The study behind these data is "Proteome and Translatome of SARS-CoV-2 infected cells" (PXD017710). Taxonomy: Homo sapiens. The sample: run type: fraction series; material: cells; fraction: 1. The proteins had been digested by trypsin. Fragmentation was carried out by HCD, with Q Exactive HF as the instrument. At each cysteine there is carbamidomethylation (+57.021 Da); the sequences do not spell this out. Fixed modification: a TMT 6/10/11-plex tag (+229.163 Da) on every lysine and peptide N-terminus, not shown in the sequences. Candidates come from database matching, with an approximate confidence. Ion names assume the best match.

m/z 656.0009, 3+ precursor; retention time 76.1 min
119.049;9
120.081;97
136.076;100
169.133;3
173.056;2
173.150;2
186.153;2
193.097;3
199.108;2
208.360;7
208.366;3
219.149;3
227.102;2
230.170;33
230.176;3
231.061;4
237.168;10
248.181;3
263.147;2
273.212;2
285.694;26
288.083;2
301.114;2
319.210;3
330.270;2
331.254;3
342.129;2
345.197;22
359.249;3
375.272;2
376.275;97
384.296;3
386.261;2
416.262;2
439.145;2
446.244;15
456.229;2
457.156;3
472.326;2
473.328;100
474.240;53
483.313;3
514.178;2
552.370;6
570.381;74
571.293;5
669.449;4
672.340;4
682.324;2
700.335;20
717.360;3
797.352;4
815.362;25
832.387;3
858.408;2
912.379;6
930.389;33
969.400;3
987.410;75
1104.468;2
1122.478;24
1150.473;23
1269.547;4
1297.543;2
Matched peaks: 376.275 y1 +K; 473.328 y2 +P; 237.168 y2(2+); 570.381 y3 +P; 285.694 y3(2+); 669.449 y4 +V; 345.197 b1 +D; 474.240 b2 +E; 571.293 b3 +P; 700.335 b4 +E; 815.362 b5 +D; 930.389 b6 +D; 987.410 b7 +G; 1150.473 b8 +Y; 1297.543 b9 +F; 359.249 y1-17; 552.370 y3-18; 456.229 b2-18; 682.324 b4-18; 797.352 b5-18; 912.379 b6-18; 969.400 b7-18; 446.244 a2; 672.340 a4; 1122.478 a8; 1269.547 a9; 173.056 internal DG; 199.108 internal EP-28; 227.102 internal EP; 231.061 internal DD; 288.083 internal DDG; 342.129 internal PED; 457.156 internal PEDD; 514.178 internal PEDDG; 120.081 imm(F); 136.076 imm(Y); 230.170 whole tag
Putative IDs:
- DEPEDDGYFVPPK (confidence 99%)
Modified residues: only the fixed ones
Formula: C84[13C]8H134N16[15N]2O29
Calculated monoisotopic mass: 1964.9773 Da
Explained intensity: 92%
Cleavages seen: 12 of 12
Source protein: DNA topoisomerase 1 (TOP1, P11387)
Residues: 118-130